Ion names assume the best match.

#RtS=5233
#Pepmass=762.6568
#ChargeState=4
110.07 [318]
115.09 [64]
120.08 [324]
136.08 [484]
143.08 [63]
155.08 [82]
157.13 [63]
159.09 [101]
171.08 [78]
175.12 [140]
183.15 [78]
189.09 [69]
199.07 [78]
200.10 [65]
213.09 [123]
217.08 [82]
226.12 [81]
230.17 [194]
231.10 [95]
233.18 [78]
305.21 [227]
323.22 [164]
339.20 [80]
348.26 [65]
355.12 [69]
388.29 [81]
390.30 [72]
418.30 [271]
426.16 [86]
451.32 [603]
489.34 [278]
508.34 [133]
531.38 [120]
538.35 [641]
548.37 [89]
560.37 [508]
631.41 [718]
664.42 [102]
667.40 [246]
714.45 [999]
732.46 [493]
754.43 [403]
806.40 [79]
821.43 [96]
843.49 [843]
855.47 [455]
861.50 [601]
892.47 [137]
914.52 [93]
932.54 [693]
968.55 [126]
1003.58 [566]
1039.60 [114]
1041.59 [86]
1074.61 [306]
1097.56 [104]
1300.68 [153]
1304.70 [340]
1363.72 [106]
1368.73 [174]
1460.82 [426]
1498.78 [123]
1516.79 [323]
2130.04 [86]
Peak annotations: 451.32 = y1 +K(+304.21) | 538.35 = y2 +S | 667.40 = y3 +E | 754.43 = y4 +S | 855.47 = y5 +T | 968.55 = y6 +I | 1039.60 = y7 +A | 418.30 = b1 +(+304.21)-I | 489.34 = b2 +A | 560.37 = b3 +A | 631.41 = b4 +A | 732.46 = b5 +T | 861.50 = b6 +E | 932.54 = b7 +A | 1003.58 = b8 +A | 1074.61 = b9 +A | 1516.79 = b13 | 714.45 = b5-H2O | 843.49 = b6-H2O | 914.52 = b7-H2O | 1498.78 = b13-H2O | 390.30 = a1 | 115.09 = int(AA-CO) | 143.08 = int(AA) | 171.08 = int(TS-H2O) | 189.09 = int(TS) | 199.07 = int(SE-H2O) | 200.10 = int(AQ) | 213.09 = int(TE-H2O) | 217.08 = int(SE) | 231.10 = int(TE) | 136.08 = immonium Y | 305.21 = tag ion
Candidate sequences:
* (+304.21)-IAAATEAAAQENASEYLAITSESK(+304.21) (99%)
Calculated mass: 3046.5956 Da
Error: +0.8 ppm
Share of listed intensity explained: 72%
Cleavages seen: 17 of 23
Order not shown by the fragments: Q10-A13, S14-L17

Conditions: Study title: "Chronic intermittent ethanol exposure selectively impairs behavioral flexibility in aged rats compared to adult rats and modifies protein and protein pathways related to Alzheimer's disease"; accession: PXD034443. The sample under study is from Rattus norvegicus. Sample details: material: hippocampus; time: young adult (8 weeks old at start); tmt mix: ethanol gavage and water gavage rats; fraction: 20. The sample was digested using trypsin. Instrument for these spectra: Q Exactive HF.